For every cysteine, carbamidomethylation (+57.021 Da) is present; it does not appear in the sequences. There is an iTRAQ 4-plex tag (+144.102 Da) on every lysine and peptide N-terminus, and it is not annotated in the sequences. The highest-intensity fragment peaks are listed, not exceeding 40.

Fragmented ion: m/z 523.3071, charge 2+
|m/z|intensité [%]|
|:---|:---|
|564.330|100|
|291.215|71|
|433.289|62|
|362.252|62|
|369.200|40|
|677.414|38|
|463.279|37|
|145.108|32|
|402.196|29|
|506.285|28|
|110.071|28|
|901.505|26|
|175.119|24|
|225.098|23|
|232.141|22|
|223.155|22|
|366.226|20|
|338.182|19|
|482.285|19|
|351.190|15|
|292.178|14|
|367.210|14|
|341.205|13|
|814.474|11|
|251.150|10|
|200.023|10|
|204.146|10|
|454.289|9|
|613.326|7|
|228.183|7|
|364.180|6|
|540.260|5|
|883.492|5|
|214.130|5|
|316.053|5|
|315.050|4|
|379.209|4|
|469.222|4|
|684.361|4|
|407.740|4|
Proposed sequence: SHIMAAK
Match probability: 0.99
Modifications: only the fixed ones; Chemical formula: C40[13C]6H80N12[15N]2O11S; Calculated mass: 1044.5994 Da; Mass error: +0.3 ppm; Explained intensity: 67%; Cleavages seen: 6 of 6; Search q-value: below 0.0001; Organism: Mus musculus
Peaks accounted for: 110.071 H immonium | 145.108 tag ion | 204.146 a1 | 223.155 int(HI-CO) | 232.141 b1 | 251.150 int(HI) | 291.215 y1 | 341.205 a2 | 351.190 b2-H2O | 362.252 y2 | 369.200 b2 | 407.740 y6²⁺ | 433.289 y3 | 454.289 a3 | 482.285 b3 | 564.330 y4 | 613.326 b4 | 677.414 y5 | 684.361 b5 | 814.474 y6

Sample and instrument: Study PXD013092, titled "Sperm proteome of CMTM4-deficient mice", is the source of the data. Sample origin: Mus musculus. Experimental condition: material: sperm; itraq mix: Cmtm4 knockout and wild type. Digested with trypsin. Instrument of acquisition: Q Exactive.